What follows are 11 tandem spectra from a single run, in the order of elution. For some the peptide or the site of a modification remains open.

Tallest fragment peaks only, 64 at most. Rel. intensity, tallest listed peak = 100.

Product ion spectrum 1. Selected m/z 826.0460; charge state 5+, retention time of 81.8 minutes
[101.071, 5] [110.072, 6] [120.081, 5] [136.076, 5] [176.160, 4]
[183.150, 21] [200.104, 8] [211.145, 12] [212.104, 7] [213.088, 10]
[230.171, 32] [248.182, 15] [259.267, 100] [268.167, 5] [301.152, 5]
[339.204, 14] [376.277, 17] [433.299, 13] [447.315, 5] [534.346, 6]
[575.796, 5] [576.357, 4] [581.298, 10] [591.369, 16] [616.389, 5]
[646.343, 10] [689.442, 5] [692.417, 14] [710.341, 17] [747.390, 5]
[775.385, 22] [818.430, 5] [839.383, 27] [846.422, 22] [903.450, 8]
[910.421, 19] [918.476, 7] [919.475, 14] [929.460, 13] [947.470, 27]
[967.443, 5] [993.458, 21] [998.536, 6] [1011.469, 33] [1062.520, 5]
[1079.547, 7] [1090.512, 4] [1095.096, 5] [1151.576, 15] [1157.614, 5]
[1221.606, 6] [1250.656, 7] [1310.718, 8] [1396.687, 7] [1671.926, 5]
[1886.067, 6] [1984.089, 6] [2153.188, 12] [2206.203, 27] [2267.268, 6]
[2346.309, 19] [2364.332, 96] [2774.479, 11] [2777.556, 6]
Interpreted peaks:
376.28,y1
433.30,y2
534.35,y3
591.37,y4
692.42,y5
1984.09,y15
2267.27,y18
2364.33,y19
2777.56,y23
581.30,b3
710.34,b4
839.38,b5
910.42,b6
1011.47,b7
1221.61,b9
2346.31,y19-H2O
646.34,b4-CH4SO
775.39,b5-CH4SO
846.42,b6-CH4SO
947.47,b7-CH4SO
993.46,b7-H2O
1090.51,b8-H2O
1157.61,b9-CH4SO
2774.48,b22-CH4SO
268.17,internal PLG
301.15,internal AQT
339.20,internal PIQ
101.07,imm. Q
120.08,imm. F
230.17,intact tag
Candidate: [TMT6plex]-M[Oxidation]GFEEATPIQAQTIPLGLSNK[TMT6plex]DVIGQAQTGTGK[TMT6plex] plus a sodium ion in place of a proton (+21.982 Da), site not determined
Conf.: 90%
Source protein: DEAD-box ATP-dependent RNA helicase CshA (cshA, P96614)

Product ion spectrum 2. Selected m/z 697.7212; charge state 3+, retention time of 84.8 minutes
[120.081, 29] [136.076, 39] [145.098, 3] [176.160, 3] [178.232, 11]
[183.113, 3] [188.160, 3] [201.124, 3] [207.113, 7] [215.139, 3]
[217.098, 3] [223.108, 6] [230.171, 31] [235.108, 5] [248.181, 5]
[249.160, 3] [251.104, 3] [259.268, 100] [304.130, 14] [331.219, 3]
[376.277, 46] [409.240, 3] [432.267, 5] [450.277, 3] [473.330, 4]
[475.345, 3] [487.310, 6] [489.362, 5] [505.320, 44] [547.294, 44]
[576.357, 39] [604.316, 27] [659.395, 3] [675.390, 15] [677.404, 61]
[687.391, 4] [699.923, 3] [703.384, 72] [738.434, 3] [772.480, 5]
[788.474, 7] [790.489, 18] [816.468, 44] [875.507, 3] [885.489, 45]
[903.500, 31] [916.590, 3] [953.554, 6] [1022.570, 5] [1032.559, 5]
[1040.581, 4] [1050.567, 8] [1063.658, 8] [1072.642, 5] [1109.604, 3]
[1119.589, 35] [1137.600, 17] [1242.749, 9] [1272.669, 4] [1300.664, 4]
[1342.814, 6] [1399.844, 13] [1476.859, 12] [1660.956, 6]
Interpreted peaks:
376.28,y1
505.32,y2
576.36,y3
677.40,y4
790.49,y5
953.55,y6
1040.58,y7
331.22,b1
432.27,b2
547.29,b3
604.32,b4
703.38,b5
816.47,b6
903.50,b7
1050.57,b8
1137.60,b9
1300.66,b10
487.31,y2-H2O
659.40,y4-H2O
772.48,y5-H2O
1022.57,y7-H2O
885.49,b7-H2O
1032.56,b8-H2O
1119.59,b9-H2O
675.39,a5
788.47,a6
875.51,a7
1109.60,a9
1272.67,a10
183.11,internal LS-H2O
201.12,internal LS
207.11,internal SF-CO
215.14,internal LT
217.10,internal SF-H2O
223.11,internal SY-CO
235.11,internal SF
251.10,internal SY
120.08,imm. F
136.08,imm. Y
230.17,intact tag
Candidate: [TMT6plex]-TTN[Deamidated]GVLSFSYLTAEK[TMT6plex] selected as M+1
Conf.: 90%
PTMs: a TMT 6/10/11-plex tag on the N-terminus, deamidation on N3 and a TMT 6/10/11-plex tag on K15
Intensity explained: 76%
Source protein: Uncharacterized protein YvlB (yvlB, O34628)
Residues the ladder does not order: none

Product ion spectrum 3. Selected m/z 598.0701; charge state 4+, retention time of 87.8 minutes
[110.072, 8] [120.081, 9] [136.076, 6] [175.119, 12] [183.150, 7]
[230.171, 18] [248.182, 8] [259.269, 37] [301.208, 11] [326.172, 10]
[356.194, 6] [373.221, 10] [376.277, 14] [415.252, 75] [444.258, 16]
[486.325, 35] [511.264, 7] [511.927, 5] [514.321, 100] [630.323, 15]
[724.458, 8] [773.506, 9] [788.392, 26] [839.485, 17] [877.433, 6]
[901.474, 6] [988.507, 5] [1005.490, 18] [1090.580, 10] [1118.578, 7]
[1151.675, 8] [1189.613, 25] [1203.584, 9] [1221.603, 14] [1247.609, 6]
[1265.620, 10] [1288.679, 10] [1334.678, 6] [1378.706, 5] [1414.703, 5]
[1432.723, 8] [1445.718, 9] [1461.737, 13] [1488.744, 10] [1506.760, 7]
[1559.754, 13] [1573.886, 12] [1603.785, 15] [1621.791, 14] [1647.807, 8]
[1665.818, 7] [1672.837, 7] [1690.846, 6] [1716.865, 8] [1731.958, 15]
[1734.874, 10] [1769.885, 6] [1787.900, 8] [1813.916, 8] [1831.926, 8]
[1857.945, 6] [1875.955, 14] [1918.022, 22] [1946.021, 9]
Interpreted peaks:
175.12,y1
373.22,y3
444.26,y4
630.32,y6
788.39,y8
901.47,y9
988.51,y10
1665.82,y16
1875.96,y18
301.21,b1
415.25,b2
514.32,b3
724.46,b5
877.43,b6
1005.49,b7
1118.58,b8
1189.61,b9
1288.68,b10
1946.02,b17
356.19,y3-NH3
1647.81,y16-H2O
1857.95,y18-H2O
486.33,a3
1090.58,a8
1918.02,a17
230.17,intact tag
Candidate: [TMT6plex]-ANVPLDQIAVLSIGTGEAPTR with a calcium ion in place of two protons (+37.947 Da); the site is not settled
Conf.: 90%
Source protein: Putative sporulation hydrolase CotR (cotR, O06996)

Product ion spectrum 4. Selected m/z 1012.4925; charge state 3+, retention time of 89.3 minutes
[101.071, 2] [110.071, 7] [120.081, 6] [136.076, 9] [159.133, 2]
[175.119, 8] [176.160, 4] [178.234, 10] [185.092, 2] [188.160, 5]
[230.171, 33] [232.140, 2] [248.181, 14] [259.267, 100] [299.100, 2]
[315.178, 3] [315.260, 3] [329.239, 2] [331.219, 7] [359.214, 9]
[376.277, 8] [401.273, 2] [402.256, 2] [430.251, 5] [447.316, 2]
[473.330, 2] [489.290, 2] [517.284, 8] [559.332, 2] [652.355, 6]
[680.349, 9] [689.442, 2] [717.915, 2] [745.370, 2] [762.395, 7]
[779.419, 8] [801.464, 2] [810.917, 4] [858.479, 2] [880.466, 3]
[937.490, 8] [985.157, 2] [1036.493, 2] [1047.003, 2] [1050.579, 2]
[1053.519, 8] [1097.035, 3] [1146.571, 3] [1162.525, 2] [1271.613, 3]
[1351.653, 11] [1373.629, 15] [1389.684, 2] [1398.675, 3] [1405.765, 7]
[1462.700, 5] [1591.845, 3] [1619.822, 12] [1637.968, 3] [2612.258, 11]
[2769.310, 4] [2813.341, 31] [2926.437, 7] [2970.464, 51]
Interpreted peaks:
232.14,y2
359.21,b1
430.25,b2
517.28,b3
680.35,b4
779.42,b5
880.47,b6
937.49,b7
1050.58,b8
331.22,a1
402.26,a2
489.29,a3
652.36,a4
101.07,imm. Q
120.08,imm. F
136.08,imm. Y
230.17,intact tag
Candidate: [TMT6plex]-EASYVTGIT[Dehydrated]LFADGGMTQYPSFQAGRG
Conf.: 15%
Next best: [TMT6plex]-EASYVTGITLFADGGMT[Dehydrated]QYPSFQAGRG (confidence 10%); [TMT6plex]-EASYVTGITLFADGGMTQYPS[Dehydrated]FQAGRG (confidence 10%)
The site of the modification is ambiguous.

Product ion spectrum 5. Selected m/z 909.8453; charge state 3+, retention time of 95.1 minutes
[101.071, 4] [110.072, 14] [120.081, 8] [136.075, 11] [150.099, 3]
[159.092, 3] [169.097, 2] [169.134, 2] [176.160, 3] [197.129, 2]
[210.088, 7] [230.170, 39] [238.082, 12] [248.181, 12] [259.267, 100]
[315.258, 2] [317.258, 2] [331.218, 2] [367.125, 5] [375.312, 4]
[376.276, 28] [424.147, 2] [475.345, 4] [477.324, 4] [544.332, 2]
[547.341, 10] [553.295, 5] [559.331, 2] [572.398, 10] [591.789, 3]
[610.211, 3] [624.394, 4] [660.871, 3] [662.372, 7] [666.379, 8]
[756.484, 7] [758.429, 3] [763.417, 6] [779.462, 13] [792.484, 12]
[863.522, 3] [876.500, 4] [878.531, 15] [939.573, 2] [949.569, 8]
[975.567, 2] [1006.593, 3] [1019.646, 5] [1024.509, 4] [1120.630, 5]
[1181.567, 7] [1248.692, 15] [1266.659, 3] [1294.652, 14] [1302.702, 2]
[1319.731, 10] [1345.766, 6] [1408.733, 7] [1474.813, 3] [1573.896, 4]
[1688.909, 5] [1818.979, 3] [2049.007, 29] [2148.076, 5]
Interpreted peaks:
376.28,y1
547.34,y3
662.37,y4
763.42,y5
876.50,y6
975.57,y7
553.30,b3
666.38,b4
779.46,b5
878.53,b6
949.57,b7
1006.59,b8
1120.63,b9
1248.69,b10
1319.73,b11
1302.70,b11-NH3
101.07,imm. Q
110.07,imm. H
136.08,imm. Y
230.17,intact tag
Candidate: [TMT6plex]-HADIIVAGNQAYVAVVLTN[Deamidated]GNK[TMT6plex] selected as M+1
Conf.: 90%
PTMs: a TMT 6/10/11-plex tag on the N-terminus, deamidation on N19 and a TMT 6/10/11-plex tag on K22
Intensity explained: 39%
Source protein: Probable spore germination lipoprotein YhcN (yhcN, P54598)
Residues the ladder does not order: H1-D3, Y12-V15, G20-N21

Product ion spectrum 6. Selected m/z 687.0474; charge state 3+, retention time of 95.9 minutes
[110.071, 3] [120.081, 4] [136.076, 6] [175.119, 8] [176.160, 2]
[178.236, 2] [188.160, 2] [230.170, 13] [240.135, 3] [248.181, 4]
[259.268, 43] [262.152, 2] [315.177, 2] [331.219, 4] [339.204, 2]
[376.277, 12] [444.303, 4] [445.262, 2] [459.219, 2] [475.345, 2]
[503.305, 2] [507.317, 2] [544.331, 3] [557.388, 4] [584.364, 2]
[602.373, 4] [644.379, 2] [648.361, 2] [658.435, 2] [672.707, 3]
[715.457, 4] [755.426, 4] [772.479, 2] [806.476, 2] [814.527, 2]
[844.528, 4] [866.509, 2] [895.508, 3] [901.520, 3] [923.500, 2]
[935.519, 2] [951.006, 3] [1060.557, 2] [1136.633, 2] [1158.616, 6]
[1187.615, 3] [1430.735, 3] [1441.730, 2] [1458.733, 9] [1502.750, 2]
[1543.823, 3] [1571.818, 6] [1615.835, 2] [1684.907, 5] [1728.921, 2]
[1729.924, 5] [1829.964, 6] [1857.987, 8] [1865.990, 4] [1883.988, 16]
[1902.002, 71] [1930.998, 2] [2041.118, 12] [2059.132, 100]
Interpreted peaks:
175.12,y1
262.15,y2
844.53,y8
1158.62,y10
1502.75,y13
1615.84,y14
1728.92,y15
331.22,b1
444.30,b2
557.39,b3
658.44,b4
772.48,b5
901.52,b6
1458.73,b11
1571.82,b12
1684.91,b13
1430.74,a11
1543.82,a12
2059.13,parent
136.08,imm. Y
230.17,intact tag
1729.92,y15 13C
Candidate: [TMT6plex]-TILTNEYEGVSLLLSR, carrying a sodium ion in place of a proton (+21.982 Da) at an undetermined site
Conf.: 90%
Source protein: Sporulation-specific N-acetylmuramoyl-L-alanine amidase (cwlC, Q06320)

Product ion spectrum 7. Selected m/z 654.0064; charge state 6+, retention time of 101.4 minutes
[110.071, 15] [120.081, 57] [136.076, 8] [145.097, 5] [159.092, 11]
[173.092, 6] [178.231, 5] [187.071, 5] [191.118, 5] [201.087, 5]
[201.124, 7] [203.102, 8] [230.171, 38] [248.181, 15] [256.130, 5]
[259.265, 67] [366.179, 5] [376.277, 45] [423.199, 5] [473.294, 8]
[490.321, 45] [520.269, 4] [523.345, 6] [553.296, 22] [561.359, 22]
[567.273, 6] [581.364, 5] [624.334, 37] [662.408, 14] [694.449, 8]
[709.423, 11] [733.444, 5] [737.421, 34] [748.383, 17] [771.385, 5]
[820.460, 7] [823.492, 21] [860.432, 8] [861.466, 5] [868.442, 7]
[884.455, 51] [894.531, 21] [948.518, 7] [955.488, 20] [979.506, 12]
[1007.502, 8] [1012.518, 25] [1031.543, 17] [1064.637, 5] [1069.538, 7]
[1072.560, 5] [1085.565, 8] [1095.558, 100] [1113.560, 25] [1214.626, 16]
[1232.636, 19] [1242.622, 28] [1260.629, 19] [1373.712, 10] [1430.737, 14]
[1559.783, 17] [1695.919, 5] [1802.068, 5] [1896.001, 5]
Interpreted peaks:
376.28,y1
490.32,y2
561.36,y3
662.41,y4
733.44,y5
553.30,b3
624.33,b4
737.42,b5
884.46,b6
955.49,b7
1012.52,b8
1113.56,b9
1260.63,b10
1373.71,b11
1430.74,b12
1559.78,b13
473.29,y2-NH3
820.46,b6-CH4SO
948.52,b8-CH4SO
1095.56,b9-H2O
1242.62,b10-H2O
771.39,b13-H2O^2+
709.42,a5
1085.57,a9
1232.64,a10
145.10,internal TA-CO
173.09,internal TA
187.07,internal GE
201.09,internal AE
366.18,internal HLD
520.27,internal PWVH
748.38,internal PWVHLD
110.07,imm. H
120.08,imm. F
159.09,imm. W
230.17,intact tag
Candidate: [TMT6plex]-EGHAIM[Oxidation]AGTFLGEFAESTPWVHLDIAGTATANK[TMT6plex] selected as M+2
Conf.: 99%
PTMs: a TMT 6/10/11-plex tag on the N-terminus, oxidation on M6 and a TMT 6/10/11-plex tag on K33
Intensity explained: 72%
Source protein: Probable cytosol aminopeptidase (pepA, O32106)
Residues the ladder does not order: E1-H3, F14-T28

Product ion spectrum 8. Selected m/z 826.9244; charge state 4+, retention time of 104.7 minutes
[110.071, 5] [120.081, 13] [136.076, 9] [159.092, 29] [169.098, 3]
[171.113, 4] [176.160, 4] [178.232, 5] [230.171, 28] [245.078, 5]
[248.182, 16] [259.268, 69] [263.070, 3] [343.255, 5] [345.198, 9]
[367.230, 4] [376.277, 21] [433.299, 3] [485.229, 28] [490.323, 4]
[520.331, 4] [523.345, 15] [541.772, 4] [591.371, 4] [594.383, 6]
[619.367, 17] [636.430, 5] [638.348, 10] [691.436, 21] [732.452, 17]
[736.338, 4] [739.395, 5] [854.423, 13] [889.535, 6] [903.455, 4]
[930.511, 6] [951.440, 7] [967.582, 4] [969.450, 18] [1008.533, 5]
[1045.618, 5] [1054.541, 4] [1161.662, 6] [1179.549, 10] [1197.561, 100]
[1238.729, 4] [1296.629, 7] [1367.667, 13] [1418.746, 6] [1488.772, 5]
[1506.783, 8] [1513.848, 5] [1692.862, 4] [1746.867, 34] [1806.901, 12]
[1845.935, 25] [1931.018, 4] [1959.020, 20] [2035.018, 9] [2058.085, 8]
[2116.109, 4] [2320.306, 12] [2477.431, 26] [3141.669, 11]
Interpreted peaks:
376.28,y1
523.35,y2
636.43,y3
967.58,y6
343.26,b1
1418.75,b8
1806.90,b11
120.08,imm. F
159.09,imm. W
230.17,intact tag
Candidate: [TMT6plex]-LEK[TMT6plex]TDDEESWN[Deamidated]IDWDPSFIFK[TMT6plex] selected as M+2
Conf.: 65%
Next best: [TMT6plex]-LEK[TMT6plex]TDDEESWNIDWDPSFIFK[TMT6plex] selected as M+3 (confidence 20%)
The 1 Da shift has two readings: isotope or deamidation.
Source protein: Penicillin-binding protein 3 (pbpC, P42971)

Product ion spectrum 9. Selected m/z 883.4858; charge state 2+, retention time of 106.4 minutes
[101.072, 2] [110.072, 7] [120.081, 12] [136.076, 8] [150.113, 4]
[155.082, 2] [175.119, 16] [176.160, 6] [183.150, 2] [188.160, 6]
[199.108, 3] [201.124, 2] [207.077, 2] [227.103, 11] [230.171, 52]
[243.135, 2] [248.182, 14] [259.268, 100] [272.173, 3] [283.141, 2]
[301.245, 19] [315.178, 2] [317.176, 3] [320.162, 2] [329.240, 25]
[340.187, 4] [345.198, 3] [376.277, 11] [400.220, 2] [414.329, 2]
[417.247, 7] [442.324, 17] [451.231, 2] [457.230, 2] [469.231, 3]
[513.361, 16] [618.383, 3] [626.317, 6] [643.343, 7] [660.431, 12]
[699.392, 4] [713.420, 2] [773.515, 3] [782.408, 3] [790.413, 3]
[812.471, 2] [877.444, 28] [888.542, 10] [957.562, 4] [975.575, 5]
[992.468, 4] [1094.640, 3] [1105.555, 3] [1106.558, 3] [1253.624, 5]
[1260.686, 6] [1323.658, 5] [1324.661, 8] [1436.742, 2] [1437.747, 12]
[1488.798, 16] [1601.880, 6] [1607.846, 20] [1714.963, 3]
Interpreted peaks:
175.12,y1
417.25,y3
643.34,y5
790.41,y6
877.44,y7
992.47,y8
1105.56,y9
1323.66,y11
1436.74,y12
329.24,b1
442.32,b2
513.36,b3
660.43,b4
773.52,b5
888.54,b6
975.58,b7
400.22,y3-NH3
626.32,y5-NH3
957.56,b7-H2O
301.25,a1
414.33,a2
340.19,internal PEI
469.23,internal PEIE
120.08,imm. F
230.17,intact tag
1106.56,y9 13C
1324.66,y11 13C
1437.75,y12 13C
Candidate: [TMT6plex]-VLAFIDSFPEIER selected as M+1
Conf.: 90%
PTMs: a TMT 6/10/11-plex tag on the N-terminus
Intensity explained: 51%
Source protein: Uncharacterized protein YlxP (ylxP, P32730)
Residues the ladder does not order: P9-E10, I11-E12

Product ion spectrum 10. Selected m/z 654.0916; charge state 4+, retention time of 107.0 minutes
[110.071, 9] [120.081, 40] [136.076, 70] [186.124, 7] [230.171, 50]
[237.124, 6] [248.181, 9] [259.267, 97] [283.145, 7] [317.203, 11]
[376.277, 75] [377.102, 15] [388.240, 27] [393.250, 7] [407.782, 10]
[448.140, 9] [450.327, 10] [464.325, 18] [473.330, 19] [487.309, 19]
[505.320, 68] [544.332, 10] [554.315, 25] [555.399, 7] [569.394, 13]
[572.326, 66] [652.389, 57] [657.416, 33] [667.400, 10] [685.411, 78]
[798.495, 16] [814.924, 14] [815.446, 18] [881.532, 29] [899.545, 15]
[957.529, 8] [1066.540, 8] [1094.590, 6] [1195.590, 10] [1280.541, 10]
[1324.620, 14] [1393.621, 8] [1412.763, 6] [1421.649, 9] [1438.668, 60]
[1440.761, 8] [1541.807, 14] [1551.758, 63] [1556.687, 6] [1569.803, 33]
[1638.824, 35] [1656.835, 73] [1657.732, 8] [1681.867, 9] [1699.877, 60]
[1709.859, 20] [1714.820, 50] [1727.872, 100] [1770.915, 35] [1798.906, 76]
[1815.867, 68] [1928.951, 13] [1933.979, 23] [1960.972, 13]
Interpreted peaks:
376.28,y1
505.32,y2
652.39,y3
815.45,y4
957.53,y6
1195.59,y8
1324.62,y9
1438.67,y10
1551.76,y11
1714.82,y12
1815.87,y13
1928.95,y14
317.20,b1
388.24,b2
572.33,b4
685.41,b5
798.50,b6
899.55,b7
1569.80,b12
1656.84,b13
1727.87,b14
1798.91,b15
487.31,y2-H2O
1421.65,y10-NH3
554.32,b4-H2O
667.40,b5-H2O
881.53,b7-H2O
1638.82,b13-H2O
1709.86,b14-H2O
544.33,a4
657.42,a5
1541.81,a12
1699.88,a14
1770.92,a15
120.08,imm. F
136.08,imm. Y
230.17,intact tag
Candidate: [TMT6plex]-SAPSILTYLNEESAAYFEK[TMT6plex] and a sodium ion in place of a proton (+21.982 Da), position not fixed by the fragments
Conf.: 90%
Source protein: Histidine--tRNA ligase (hisS, O32039)

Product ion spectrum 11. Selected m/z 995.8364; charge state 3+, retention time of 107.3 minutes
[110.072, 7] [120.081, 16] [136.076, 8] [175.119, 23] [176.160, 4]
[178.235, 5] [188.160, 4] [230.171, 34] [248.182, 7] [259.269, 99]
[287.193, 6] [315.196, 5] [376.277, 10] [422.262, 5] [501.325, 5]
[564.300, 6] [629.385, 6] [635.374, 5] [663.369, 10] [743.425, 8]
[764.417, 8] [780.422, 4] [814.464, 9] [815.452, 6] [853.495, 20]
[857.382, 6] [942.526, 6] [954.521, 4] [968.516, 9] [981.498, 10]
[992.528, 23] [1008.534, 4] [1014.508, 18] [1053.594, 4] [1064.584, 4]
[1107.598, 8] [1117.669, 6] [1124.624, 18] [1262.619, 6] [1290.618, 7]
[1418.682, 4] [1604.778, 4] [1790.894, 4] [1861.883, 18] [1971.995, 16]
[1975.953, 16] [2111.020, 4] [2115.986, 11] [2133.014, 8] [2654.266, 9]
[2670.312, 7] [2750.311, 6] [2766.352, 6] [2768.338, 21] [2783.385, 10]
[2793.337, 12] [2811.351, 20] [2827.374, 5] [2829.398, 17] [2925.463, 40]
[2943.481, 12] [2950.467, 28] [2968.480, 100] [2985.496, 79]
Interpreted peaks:
175.12,y1
853.50,y7
968.52,y8
1124.62,y9
1972.00,y17
287.19,b1
564.30,b4
663.37,b5
764.42,b6
1014.51,b8
1290.62,b10
1418.68,b11
1604.78,b13
1861.88,b16
2133.01,b18
1107.60,y9-NH3
2115.99,b18-NH3
422.26,a2
635.37,a5
1262.62,a10
2985.50,parent
120.08,imm. F
136.08,imm. Y
230.17,intact tag
Candidate: [TMT6plex]-GYGGVTIDFEQVSAADRDLFTGFLR with a sodium ion in place of a proton (+21.982 Da); the site is not settled
Conf.: 90%
Source protein: Putative sporulation-specific glycosylase YdhD (ydhD, O05495)

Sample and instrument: The sample originates from Bacillus subtilis PY79. The sample: strain: PY79; material: mature spores; extract: high pH reversed-phase peptide fraction; fraction: 5. For digestion, trypsin was used. Instrument used: Orbitrap Fusion.